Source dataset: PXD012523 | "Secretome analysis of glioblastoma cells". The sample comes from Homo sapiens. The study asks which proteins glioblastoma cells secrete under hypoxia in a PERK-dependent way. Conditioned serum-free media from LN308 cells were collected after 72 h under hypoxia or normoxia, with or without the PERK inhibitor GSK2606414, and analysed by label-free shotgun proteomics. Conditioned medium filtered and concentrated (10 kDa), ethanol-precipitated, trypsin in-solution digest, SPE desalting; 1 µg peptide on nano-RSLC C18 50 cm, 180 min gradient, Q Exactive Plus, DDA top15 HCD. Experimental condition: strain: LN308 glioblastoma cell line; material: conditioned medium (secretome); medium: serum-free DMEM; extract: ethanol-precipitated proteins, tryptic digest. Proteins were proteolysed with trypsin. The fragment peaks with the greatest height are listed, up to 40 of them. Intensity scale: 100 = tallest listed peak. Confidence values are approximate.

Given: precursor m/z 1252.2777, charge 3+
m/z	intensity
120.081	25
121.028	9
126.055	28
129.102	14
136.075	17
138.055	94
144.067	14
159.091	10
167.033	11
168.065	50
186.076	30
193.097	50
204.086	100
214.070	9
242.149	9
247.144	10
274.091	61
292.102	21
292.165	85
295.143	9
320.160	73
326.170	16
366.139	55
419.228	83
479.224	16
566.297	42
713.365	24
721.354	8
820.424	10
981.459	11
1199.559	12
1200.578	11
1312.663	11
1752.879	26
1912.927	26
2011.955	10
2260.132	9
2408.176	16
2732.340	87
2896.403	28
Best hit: (cam)-YVVFFFYPLDFTFVC(cam)PTEIIAFSDRAEEFK
Certainty: low, 40%
Also possible: -
Measured neutral mass: 3753.811 Da
Peak annotations:
2732.34 y23
292.17 a2
419.23 b3
320.16 b2
193.10 a1
566.30 b4
1912.93 y16
1752.88 y15
120.08 F immonium
713.37 b5
136.08 Y immonium
326.17 int PLD
129.10 y1-H2O
1199.56 y10
981.46 y8
1312.66 y11
2011.96 y17
247.14 int VF
2260.13 y19
295.14 int FF
721.35 int PLDFTF